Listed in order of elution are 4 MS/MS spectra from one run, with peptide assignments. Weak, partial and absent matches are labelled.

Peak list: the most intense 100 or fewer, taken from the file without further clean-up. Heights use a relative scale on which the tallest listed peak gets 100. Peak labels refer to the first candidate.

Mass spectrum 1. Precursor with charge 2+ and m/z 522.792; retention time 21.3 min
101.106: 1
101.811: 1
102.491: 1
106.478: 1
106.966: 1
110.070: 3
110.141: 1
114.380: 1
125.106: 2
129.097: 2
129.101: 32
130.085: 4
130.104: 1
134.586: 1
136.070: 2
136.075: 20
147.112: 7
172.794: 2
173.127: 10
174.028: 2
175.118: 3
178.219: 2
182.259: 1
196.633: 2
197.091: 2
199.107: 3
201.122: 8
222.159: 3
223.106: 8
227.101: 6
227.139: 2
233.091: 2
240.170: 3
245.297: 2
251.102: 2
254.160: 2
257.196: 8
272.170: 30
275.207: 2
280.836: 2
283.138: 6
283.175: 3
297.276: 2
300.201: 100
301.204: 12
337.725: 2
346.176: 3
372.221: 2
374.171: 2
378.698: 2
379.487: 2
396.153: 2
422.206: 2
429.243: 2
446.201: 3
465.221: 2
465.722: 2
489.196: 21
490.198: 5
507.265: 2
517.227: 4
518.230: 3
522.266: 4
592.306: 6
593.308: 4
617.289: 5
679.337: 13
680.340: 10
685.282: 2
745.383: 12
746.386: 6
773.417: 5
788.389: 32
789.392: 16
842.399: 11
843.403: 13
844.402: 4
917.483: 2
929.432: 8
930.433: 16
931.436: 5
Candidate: unidentified

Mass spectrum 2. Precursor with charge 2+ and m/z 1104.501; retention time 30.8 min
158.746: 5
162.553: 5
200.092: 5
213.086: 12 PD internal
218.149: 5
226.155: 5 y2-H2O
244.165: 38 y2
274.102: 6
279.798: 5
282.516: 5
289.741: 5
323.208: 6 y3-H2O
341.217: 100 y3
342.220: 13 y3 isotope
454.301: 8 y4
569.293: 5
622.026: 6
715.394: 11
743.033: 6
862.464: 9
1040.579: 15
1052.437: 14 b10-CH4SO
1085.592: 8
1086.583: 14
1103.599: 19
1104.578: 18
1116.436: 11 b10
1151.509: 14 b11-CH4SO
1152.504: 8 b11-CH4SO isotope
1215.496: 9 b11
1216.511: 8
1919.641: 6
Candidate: M(ox)PAGNEYHAEVPDYYLPPK selected as M+1
How sure: 85%
Competing matches: n/a
Modifications: oxidation on M1
From protein: NADH-quinone oxidoreductase subunit D (nuoD, A5FKI7)
Taxon: Flavobacterium johnsoniae

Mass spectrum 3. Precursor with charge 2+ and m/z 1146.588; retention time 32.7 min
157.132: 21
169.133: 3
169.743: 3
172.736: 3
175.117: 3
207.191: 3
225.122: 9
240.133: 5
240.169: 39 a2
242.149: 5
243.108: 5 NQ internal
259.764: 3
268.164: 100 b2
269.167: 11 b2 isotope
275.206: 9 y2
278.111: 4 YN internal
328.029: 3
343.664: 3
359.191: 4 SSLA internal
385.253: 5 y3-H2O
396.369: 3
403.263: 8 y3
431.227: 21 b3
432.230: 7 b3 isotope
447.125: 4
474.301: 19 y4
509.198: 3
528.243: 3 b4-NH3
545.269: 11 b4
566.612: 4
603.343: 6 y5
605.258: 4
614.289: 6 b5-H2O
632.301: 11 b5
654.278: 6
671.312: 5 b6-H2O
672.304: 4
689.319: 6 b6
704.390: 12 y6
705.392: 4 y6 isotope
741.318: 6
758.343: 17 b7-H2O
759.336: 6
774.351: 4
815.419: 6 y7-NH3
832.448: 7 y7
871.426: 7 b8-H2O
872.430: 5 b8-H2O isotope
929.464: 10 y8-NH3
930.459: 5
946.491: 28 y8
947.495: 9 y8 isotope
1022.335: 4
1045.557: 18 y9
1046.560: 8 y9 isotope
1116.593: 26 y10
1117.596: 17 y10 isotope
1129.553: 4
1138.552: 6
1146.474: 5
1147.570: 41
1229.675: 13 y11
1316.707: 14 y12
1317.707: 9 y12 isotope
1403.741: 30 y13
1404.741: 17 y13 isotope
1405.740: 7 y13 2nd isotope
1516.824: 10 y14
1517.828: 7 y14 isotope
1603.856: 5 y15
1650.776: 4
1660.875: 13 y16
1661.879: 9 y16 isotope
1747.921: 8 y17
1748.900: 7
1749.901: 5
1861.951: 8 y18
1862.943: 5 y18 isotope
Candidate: (+26)-LQYNSGSISSLAVNQTEAQKK
How sure: 65%
Competing matches: n/a

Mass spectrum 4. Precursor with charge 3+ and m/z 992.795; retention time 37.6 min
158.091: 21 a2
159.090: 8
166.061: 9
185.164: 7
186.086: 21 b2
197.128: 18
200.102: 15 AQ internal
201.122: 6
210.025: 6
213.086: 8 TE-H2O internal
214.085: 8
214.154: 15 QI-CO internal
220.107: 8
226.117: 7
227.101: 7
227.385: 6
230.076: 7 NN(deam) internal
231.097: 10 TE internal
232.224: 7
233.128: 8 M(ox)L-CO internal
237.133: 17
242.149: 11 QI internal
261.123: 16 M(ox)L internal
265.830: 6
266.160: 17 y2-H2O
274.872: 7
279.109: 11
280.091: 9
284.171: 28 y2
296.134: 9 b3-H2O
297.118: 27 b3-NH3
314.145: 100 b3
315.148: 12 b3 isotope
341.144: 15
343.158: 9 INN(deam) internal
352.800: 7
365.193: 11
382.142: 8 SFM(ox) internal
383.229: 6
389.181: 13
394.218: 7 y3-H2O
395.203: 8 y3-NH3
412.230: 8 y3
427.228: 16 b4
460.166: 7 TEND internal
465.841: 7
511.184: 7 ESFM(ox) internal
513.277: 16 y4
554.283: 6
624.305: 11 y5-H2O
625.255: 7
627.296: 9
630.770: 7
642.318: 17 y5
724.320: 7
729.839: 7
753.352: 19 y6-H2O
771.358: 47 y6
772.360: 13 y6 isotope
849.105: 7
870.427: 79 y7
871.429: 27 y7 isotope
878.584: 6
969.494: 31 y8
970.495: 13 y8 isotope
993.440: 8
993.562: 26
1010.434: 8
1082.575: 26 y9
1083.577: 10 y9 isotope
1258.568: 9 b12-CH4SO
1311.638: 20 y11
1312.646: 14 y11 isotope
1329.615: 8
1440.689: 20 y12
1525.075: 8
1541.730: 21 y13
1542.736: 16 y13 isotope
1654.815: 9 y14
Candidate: NAQINN(deam)GVESFM(ox)LTENDLVVEETQHK
How sure: 75%
Competing matches: NAQIN(deam)NGVESFM(ox)LTENDLVVEETQHK (prob. 10%)
From protein: Uncharacterized protein with a von Willebrand factor type A (VWA) domain-like protein (Fjoh_4337, A5FBS6)
Taxon: Flavobacterium johnsoniae

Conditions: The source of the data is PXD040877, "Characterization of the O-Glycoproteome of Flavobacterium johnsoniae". Source organism: Flavobacterium johnsoniae UW101. Conditions of this sample: strain: UW101; material: soluble fraction; extract: SDS-PAGE gel bands, trypsin digest. Protease used: trypsin. Source instrument: Orbitrap Fusion Lumos.